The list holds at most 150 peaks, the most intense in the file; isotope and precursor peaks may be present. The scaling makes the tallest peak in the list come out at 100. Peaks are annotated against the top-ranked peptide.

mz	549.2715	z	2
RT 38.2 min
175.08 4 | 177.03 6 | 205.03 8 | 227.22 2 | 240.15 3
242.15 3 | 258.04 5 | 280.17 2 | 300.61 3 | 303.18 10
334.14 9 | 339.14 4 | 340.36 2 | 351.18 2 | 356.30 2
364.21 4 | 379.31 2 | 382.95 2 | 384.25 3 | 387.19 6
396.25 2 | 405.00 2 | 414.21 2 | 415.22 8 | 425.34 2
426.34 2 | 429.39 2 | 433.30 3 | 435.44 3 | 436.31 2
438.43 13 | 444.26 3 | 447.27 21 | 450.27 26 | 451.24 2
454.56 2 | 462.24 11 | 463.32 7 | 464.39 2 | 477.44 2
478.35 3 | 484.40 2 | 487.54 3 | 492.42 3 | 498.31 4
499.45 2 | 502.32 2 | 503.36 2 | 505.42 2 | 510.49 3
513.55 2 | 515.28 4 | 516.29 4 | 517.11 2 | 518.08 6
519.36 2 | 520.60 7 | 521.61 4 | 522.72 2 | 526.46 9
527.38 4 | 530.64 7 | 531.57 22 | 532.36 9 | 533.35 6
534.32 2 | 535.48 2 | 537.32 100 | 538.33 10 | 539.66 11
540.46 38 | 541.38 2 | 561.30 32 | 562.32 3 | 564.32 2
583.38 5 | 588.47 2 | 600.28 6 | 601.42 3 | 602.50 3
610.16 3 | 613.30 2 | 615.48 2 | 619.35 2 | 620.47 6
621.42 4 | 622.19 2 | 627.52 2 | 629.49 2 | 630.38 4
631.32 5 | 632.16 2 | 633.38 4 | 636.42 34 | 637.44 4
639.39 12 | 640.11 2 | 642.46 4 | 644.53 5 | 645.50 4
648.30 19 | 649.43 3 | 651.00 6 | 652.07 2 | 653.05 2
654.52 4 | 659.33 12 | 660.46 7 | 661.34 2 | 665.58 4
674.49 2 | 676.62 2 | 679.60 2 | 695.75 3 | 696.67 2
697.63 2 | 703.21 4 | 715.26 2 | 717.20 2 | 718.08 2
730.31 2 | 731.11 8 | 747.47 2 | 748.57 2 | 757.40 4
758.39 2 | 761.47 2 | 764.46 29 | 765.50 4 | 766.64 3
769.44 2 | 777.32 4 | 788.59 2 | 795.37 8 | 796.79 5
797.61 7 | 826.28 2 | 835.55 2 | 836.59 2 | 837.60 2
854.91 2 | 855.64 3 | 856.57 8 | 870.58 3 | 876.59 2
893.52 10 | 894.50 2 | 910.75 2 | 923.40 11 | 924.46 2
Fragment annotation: 175.08 = y1; 303.18 = y2; 450.27 = y3; 537.32 = y4; 636.42 = y5; 764.46 = y6; 893.52 = y7; 447.27 = y7++; 205.03 = b2; 334.14 = b3; 462.24 = b4; 561.30 = b5; 648.30 = b6; 795.37 = b7; 923.40 = b8; 619.35 = y5-NH3; 438.43 = y7-H2O++; 444.26 = b4-H2O; 631.32 = b6-NH3; 540.46 = precursor-H2O++; 451.24 = y3 13C; 538.33 = y4 13C; 562.32 = b5 13C; 632.16 = b6-NH3 13C; 637.44 = y5 13C; 649.43 = b6 13C; 765.50 = y6 13C; 894.50 = y7 13C; 924.46 = b8 13C
Top candidate: GFEQVSFQR
Confidence: 99%
Close rivals: none found
Mods: none
Elemental formula: C49H72N14O15
Theoretical neutral mass: 1096.5302 Da
Mass error: -1.6 ppm
Share of listed intensity explained: 49%
Backbone bonds with an ion: 7 of 8

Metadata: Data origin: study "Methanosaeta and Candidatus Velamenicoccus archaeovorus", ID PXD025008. The sample: run type: fraction series; organism: Methanosaeta and Candidatus Velamenicoccus archaeovorus (enrichment culture); material: cells; medium: methanogenic medium with limonene as carbon source; fraction: gel slice 10. The digest was prepared with trypsin. Data were collected with CID fragmentation on LTQ Orbitrap Velos. The fragment scans are low resolution (about ±0.5 m/z).